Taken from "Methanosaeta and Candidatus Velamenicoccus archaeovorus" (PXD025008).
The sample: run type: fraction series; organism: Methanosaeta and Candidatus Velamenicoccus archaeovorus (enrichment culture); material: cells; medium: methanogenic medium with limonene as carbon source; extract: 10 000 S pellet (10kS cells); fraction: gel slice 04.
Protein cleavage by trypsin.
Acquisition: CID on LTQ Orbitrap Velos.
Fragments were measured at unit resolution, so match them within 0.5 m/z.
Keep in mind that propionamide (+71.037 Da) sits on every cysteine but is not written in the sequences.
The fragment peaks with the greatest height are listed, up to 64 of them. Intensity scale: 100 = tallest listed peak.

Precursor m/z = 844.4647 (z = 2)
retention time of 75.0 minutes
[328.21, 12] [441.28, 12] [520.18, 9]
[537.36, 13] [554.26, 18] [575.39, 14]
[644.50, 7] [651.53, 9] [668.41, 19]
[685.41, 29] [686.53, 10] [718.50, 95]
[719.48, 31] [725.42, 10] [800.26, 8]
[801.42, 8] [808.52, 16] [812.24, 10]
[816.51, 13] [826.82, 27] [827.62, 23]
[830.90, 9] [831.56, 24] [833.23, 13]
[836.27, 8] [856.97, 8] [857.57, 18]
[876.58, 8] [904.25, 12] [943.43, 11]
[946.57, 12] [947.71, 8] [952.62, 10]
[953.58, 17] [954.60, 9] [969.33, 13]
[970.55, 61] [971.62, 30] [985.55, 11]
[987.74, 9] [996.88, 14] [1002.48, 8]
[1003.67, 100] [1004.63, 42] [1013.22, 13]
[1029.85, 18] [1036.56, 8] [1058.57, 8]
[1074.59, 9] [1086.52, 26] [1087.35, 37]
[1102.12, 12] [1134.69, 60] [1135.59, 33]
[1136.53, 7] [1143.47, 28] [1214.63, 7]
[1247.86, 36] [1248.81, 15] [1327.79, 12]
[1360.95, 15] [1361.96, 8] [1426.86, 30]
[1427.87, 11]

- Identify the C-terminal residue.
  Arginine, i.e. R.

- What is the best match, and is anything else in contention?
  NNVLLMGDIPFLVSR
Est. probability: 0.99

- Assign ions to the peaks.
  b(3) 328.21; b(4) 441.28; b(5)-NH3 537.36; b(5) 554.26; b(6)-NH3 668.41; b(6) 685.41; b(6) iso1 686.53; y(6) 718.50; y(6) iso1 719.48; b(7)-NH3 725.42; y(7) 831.56; b(8) 857.57; y(8) 946.57; y(8) iso1 947.71; b(9)-H2O 952.62; b(9)-NH3 953.58; b(9)-NH3 iso1 954.60; b(9) 970.55; b(9) iso1 971.62; y(9) 1003.67; y(9) iso1 1004.63; y(10) 1134.69; y(10) iso1 1135.59; b(11) 1214.63; y(11) 1247.86; y(11) iso1 1248.81; b(12) 1327.79; y(12) 1360.95; y(12) iso1 1361.96; b(13) 1426.86; b(13) iso1 1427.87

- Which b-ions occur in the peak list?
  b3, b4, b5, b6, b8, b9, b11, b12 and b13.

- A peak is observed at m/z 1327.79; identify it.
  The signal at m/z 1327.79 is annotated b(12): the first 12 residues (NNVLLMGDIPFL), charge 1+.

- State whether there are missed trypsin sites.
  Count: 0.

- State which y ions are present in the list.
  y6, y7, y8, y9, y10, y11 and y12.